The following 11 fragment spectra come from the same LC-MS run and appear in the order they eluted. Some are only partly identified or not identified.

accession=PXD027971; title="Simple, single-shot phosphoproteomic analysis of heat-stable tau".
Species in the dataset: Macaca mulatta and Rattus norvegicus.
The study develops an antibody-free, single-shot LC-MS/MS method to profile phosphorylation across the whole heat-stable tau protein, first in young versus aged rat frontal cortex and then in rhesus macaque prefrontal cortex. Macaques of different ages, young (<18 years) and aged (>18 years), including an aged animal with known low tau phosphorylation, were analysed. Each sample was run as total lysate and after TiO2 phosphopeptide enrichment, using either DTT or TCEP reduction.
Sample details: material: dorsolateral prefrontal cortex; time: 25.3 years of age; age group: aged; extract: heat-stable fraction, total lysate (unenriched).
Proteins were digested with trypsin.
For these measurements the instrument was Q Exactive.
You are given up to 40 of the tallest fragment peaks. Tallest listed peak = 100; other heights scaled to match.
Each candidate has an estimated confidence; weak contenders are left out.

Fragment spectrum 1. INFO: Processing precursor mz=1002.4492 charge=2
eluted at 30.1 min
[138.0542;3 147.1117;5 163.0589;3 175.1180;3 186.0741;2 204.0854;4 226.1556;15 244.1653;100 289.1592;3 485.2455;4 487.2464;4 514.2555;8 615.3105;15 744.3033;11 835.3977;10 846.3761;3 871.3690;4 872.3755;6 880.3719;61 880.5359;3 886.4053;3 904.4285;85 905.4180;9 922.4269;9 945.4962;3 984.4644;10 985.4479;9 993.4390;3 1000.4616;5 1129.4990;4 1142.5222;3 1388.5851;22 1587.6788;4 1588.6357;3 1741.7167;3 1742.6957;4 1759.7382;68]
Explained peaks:
  147.1117 y1
  244.1653 y2
  487.2464 y5
  615.3105 y7
  744.3033 b6
  872.3755 b7
  1000.4616 b8
  1129.4990 b9
  1388.5851 b12
  1587.6788 b15
  1759.7382 b17
  880.3719 b17++
  226.1556 y2-H2O
  1741.7167 b17-H2O
  1742.6957 b17-NH3
  871.3690 b17-H2O++
  993.4390 precursor-NH3++
Best candidate: AREEEEQKESGDGAAGDPK with an M+1 precursor
Probability: 0.99

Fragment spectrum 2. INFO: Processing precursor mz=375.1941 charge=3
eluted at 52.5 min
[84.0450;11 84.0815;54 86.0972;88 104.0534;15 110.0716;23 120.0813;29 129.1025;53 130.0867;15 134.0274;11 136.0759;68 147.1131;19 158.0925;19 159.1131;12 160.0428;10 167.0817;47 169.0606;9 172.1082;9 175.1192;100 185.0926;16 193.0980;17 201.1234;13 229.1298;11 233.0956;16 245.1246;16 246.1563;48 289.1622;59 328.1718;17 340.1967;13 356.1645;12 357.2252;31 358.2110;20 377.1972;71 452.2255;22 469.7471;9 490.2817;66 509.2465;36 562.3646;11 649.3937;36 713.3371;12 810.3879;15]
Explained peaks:
  175.1192 y1
  289.1622 y3
  452.2255 y4
  509.2465 y5
  713.3371 y7
  810.3879 y8
  469.7471 y9++
  169.0606 b2-NH3
  158.0925 a2
  84.0450 imm. Q-NH3
  84.0815 imm. K-NH3
  120.0813 imm. F
  136.0759 imm. Y
Best candidate: GQKPGFGYGGR
Probability: 0.99

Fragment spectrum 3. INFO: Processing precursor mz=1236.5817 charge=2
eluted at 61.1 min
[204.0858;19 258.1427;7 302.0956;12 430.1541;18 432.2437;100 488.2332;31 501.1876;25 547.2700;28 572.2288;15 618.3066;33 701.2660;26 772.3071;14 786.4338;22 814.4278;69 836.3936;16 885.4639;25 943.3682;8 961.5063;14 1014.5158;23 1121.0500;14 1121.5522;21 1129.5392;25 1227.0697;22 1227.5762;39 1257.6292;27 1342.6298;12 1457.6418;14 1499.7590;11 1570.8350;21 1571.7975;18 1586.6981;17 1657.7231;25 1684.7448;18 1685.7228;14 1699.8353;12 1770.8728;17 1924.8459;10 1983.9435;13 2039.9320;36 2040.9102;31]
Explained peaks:
  432.2437 y4
  547.2700 y5
  618.3066 y6
  814.4278 y8
  885.4639 y9
  1014.5158 y10
  1129.5392 y11
  1257.6292 y12
  1499.7590 y14
  1699.8353 y16
  1770.8728 y17
  1121.0500 y22++
  302.0956 b3
  430.1541 b4
  501.1876 b5
  572.2288 b6
  701.2660 b7
  772.3071 b8
  1342.6298 b13
  1457.6418 b14
  1586.6981 b15
  1657.7231 b16
  2039.9320 b20
  258.1427 y2-H2O
  1227.0697 precursor-H2O++
  1227.5762 precursor-NH3++
  1121.5522 y22++ isotope
Best candidate: DDAQAAEAEANKKDEAPVADGVEK with an M+1 precursor
Probability: 0.99

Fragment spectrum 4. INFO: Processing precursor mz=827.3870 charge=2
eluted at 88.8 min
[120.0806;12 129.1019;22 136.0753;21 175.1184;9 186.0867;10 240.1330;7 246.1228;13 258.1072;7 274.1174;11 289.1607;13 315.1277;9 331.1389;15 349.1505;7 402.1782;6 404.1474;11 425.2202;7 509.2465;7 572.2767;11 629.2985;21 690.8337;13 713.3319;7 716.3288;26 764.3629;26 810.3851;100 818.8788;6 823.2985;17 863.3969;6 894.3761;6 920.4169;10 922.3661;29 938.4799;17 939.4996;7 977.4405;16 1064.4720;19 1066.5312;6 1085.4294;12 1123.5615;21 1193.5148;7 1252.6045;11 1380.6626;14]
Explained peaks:
  175.1184 y1
  289.1607 y3
  509.2465 y5
  713.3319 y7
  810.3851 y8
  938.4799 y9
  1066.5312 y10
  1123.5615 y11
  1252.6045 y12
  1380.6626 y14
  690.8337 y14++
  274.1174 b2
  331.1389 b3
  402.1782 b4
  246.1228 a2
  818.8788 precursor-NH3++
  186.0867 GQ internal
  258.1072 GAE internal
  315.1277 EGQ internal
  120.0806 imm. F
  136.0753 imm. Y
Best candidate: SWGAEGQKPGFGYGGR
Probability: 0.99

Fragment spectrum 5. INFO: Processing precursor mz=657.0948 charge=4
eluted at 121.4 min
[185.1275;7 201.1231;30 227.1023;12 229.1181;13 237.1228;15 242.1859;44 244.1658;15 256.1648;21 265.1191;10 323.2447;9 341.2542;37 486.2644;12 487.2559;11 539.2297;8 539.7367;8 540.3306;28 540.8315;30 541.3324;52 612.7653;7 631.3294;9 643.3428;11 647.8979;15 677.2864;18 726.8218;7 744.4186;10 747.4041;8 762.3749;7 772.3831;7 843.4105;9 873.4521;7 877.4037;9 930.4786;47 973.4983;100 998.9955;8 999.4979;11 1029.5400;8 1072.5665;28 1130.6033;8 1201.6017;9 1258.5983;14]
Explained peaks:
  486.2644 y5
  762.3749 y7
  877.4037 y8
  1258.5983 y12
  998.9955 y19++
  229.1181 b2
  201.1231 a2
  999.4979 y19++ isotope
Best candidate: VEGTLKGPEVDLKGPNLDFEGPNAK with an M+1 precursor
Probability: 0.90

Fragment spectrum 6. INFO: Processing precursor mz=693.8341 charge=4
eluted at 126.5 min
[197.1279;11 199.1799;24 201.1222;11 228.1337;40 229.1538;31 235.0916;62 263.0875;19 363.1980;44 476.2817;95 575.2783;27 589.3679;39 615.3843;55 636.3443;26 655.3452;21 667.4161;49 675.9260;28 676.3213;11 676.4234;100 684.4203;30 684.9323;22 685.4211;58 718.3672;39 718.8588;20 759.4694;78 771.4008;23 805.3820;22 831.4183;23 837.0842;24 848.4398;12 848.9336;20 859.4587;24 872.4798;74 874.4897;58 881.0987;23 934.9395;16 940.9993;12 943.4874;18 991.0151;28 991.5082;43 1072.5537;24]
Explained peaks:
  363.1980 y3
  476.2817 y4
  589.3679 y5
  759.4694 y7
  874.4897 y8
  859.4587 y15++
  940.9993 y16++
  991.5082 y17++
  881.0987 y23+++
  263.0875 b2
  685.4211 y6-NH3
  235.0916 a2
Best candidate: MMNGGHYTYSEN(deam)RVEKDGLILTSR
Probability: 0.45
Runners-up: MMN(deam)GGHYTYSENRVEKDGLILTSR [0.30]; MMNGGHYTYSENRVEKDGLILTSR with an M+1 precursor [0.10]

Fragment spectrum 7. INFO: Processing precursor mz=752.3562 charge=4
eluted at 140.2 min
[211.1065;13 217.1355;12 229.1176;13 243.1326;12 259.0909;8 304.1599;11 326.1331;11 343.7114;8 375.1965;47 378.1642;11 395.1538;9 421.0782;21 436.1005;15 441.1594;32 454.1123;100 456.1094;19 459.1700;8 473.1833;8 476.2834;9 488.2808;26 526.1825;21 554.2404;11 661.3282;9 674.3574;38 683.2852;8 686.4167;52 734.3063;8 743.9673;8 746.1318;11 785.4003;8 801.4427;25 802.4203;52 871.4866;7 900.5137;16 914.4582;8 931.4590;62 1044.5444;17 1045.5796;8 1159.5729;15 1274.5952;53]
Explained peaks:
  476.2834 y4
  686.4167 y6
  343.7114 y6++
  801.4427 y7
  900.5137 y8
  734.3063 b7
  217.1355 a2
Best candidate: MLTESGDPEKEEEEEEELVDPLTTVR with an M+2 precursor
Probability: 0.60

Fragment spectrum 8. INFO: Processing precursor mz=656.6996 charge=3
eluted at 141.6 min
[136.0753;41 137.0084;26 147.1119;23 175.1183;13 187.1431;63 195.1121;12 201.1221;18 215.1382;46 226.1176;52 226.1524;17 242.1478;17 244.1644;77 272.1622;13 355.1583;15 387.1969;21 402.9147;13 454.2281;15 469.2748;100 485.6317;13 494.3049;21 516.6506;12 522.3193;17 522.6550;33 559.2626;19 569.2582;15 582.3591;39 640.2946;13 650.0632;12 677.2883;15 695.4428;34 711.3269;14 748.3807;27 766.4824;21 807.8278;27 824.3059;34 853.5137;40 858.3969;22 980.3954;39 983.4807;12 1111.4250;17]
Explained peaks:
  147.1119 y1
  244.1644 y2
  469.2748 y4
  582.3591 y5
  695.4428 y6
  766.4824 y7
  853.5137 y8
  215.1382 b2
  226.1524 y2-H2O
  983.4807 b11-H2O
  187.1431 a2
  201.1221 LS internal
  226.1176 PQ internal
  242.1478 LQ internal
Best candidate: TILQGSGEGTGLSALLPQPK with an M+1 precursor
Probability: 0.90

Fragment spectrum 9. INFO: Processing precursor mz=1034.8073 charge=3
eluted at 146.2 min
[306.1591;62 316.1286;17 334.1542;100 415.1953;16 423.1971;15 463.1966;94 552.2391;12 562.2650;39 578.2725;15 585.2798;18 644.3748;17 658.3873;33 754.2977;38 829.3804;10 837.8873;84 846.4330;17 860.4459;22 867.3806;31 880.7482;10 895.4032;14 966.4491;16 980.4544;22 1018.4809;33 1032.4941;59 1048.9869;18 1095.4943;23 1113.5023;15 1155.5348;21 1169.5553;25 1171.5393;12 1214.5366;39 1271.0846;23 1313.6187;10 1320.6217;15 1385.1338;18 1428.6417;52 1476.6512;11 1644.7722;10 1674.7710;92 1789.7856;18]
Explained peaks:
  658.3873 y5
  860.4459 y7
  1032.4941 y9
  1169.5553 y10
  585.2798 y10++
  1674.7710 y15
  837.8873 y15++
  1789.7856 y16
  895.4032 y16++
  980.4544 y18++
  1048.9869 y19++
  1113.5023 y20++
  1214.5366 y22++
  1271.0846 y23++
  1320.6217 y24++
  880.7482 y24+++
  1385.1338 y25++
  334.1542 b2
  463.1966 b3
  562.2650 b4
  1313.6187 b11
  1428.6417 b12
  829.3804 y15-NH3++
  306.1591 a2
  316.1286 WE internal
  415.1953 WEV internal
  423.1971 HGID internal
Best candidate: FWEVISDEHGIDPTGSYHGDSDLQLER
Probability: 0.80
Runners-up: FWEVISDEHGIDPTGTYHGDSDLQLDR [0.05]

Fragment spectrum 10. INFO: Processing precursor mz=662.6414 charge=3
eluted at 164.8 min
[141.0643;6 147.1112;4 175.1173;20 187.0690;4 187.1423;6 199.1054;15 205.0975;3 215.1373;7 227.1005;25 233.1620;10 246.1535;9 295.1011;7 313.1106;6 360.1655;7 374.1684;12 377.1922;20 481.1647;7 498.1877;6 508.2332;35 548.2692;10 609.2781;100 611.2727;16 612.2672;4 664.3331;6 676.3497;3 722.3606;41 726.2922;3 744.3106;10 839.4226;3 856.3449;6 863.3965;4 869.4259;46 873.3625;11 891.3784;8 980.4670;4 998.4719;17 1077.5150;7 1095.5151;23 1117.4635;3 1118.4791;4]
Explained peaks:
  175.1173 y1
  246.1535 y2
  377.1922 y3
  508.2332 y4
  609.2781 y5
  722.3606 y6
  869.4259 y7
  998.4719 y8
  1095.5151 y9
  548.2692 y9++
  187.0690 b2
  744.3106 b8
  891.3784 b9
  1117.4635 b11
  360.1655 y3-NH3
  980.4670 y8-H2O
  1077.5150 y9-H2O
  863.3965 y15-NH3++
  498.1877 b6-H2O
  611.2727 b7-H2O
  726.2922 b8-H2O
  873.3625 b9-H2O
  187.1423 TI-CO internal
  199.1054 PE-CO internal
  215.1373 TI internal
  227.1005 PE internal
  374.1684 FPE internal
Best candidate: ADGNGTIDFPEFLTMMAR
Probability: 0.99

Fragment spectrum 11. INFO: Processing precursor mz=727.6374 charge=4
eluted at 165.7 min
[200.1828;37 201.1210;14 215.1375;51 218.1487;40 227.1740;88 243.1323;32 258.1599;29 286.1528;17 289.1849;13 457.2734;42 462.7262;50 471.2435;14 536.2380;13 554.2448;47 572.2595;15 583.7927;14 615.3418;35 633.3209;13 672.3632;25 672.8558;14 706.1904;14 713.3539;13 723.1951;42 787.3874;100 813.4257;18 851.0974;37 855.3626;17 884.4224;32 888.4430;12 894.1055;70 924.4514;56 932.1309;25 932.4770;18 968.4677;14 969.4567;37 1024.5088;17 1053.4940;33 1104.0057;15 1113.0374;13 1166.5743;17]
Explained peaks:
  218.1487 y2
  289.1849 y3
  457.2734 y5
  615.3418 y7
  787.3874 y9
  924.4514 y10
  462.7262 y10++
  1053.4940 y11
  1166.5743 y12
  583.7927 y12++
  633.3209 y13++
  851.0974 y24+++
  894.1055 y25+++
  227.1740 b2
  471.2435 b4
  201.1210 y2-NH3
  215.1375 LE-CO internal
  243.1323 LE internal
Best candidate: LLEDSVSRLEKEIEVLEHGDSAPAAAK with an M+1 precursor
Probability: 0.90